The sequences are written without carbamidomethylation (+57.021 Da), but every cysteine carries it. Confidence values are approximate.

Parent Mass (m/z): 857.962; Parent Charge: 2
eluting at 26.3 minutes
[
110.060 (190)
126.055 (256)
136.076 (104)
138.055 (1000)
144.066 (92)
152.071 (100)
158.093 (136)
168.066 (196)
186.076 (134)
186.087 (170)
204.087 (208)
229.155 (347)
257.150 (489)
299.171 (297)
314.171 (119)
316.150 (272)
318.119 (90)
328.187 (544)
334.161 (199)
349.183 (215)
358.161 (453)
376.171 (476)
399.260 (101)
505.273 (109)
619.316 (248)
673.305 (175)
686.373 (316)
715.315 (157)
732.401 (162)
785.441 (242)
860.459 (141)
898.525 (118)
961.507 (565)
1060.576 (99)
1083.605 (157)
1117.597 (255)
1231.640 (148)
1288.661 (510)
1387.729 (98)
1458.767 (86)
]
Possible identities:
1) LE(+14.02)AVGNGVTQINGVSSR: probable
Molecular formula: C71H123N23O26 | Monoisotopic mass: 1713.9010 Da | Matched intensity: 44%
Annotated peaks: y3 (349.183) | y5 (505.273) | y6 (619.316) | y7 (732.401) | y8 (860.459) | y9 (961.507) | y10 (1060.576) | y11 (1117.597) | y12 (1231.640) | y13 (1288.661) | y14 (1387.729) | y15 (1458.767) | b2 (257.150) | b3 (328.187) | y1-NH3 (158.093) | a2 (229.155) | internal E(+14.02)AV (314.171)

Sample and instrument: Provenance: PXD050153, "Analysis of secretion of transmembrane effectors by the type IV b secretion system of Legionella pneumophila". Taxon: Legionella pneumophila. enzyme=trypsin. The measurements used Q Exactive as the mass spectrometer and HCD for fragmentation.